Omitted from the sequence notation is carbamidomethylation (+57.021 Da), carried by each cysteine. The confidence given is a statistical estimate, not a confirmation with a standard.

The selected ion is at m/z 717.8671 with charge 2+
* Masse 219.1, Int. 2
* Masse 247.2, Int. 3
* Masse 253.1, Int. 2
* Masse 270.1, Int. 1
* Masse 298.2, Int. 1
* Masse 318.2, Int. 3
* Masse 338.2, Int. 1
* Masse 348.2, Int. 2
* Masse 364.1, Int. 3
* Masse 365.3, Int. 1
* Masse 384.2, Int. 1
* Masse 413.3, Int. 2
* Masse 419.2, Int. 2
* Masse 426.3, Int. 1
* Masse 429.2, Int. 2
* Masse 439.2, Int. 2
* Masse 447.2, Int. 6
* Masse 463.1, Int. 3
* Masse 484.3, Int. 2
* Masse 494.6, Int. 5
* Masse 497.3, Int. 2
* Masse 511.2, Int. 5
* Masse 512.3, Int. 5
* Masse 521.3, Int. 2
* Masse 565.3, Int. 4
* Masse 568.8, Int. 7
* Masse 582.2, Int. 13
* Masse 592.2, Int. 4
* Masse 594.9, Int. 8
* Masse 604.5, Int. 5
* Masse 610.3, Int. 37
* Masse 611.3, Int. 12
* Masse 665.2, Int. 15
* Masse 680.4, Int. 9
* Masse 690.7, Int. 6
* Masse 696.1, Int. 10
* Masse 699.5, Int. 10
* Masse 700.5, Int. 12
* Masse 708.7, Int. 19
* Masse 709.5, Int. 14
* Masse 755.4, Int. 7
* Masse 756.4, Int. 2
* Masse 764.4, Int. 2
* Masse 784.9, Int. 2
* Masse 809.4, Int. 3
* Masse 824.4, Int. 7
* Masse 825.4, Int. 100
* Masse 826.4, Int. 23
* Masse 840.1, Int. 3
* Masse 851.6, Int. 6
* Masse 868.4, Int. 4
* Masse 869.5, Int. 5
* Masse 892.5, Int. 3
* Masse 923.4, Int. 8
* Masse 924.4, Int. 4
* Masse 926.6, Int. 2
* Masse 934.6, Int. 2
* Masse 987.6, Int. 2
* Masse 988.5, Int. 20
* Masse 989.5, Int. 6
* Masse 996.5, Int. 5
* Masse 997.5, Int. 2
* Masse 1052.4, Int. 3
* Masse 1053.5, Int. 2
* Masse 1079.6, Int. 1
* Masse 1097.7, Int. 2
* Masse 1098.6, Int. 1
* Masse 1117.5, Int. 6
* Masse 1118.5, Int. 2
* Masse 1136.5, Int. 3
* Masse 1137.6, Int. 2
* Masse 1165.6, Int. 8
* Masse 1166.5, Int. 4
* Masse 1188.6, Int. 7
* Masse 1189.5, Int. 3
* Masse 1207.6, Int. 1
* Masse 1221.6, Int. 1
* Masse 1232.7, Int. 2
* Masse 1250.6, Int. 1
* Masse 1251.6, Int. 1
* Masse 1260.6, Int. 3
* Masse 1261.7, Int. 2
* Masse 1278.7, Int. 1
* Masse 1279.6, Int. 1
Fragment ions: 298.2 is y2 +LR[Label:13C(6)15N(4)], 426.3 is y3 +Q, 497.3 is y4 +A, 825.4 is y8, 413.3 is y8++, 988.5 is y9 +Y, 1117.5 is y10 +E, 1188.6 is y11 +A, 594.9 is y11++, 247.2 is b2 +VF, 318.2 is b3 +A, 447.2 is b4 +E, 610.3 is b5 +Y, 764.4 is b7 +PG, 1250.6 is b12, 429.2 is b4-H2O, 592.2 is b5-H2O, 219.1 is a2, 419.2 is a4, 582.2 is a5, 708.7 is prec-H2O++, 611.3 is b5 13C, 826.4 is y8 13C, 989.5 is y9 13C, 1118.5 is y10 13C, 1189.5 is y11 13C, 1251.6 is b12 13C
Candidates, best first: {"VFAEYPGSSAQLR[Label:13C(6)15N(4)]": "99%"}
Modified residues: a heavy SILAC label on R13
Formula: C58[13C]6H97N13[15N]4O20
Explained intensity: 55%
Bond coverage: 9 of 12
Taxon: Homo sapiens
Neutral mass: 1433.720 Da

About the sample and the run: Sampled organism(s): Homo sapiens. Recorded for this sample: strain: 293T; material: cell lysate; extract: streptavidin affinity purification. The sample was digested using trypsin. The instrument used was LTQ Orbitrap Velos. MS2 resolution: low (0.5 m/z tolerance).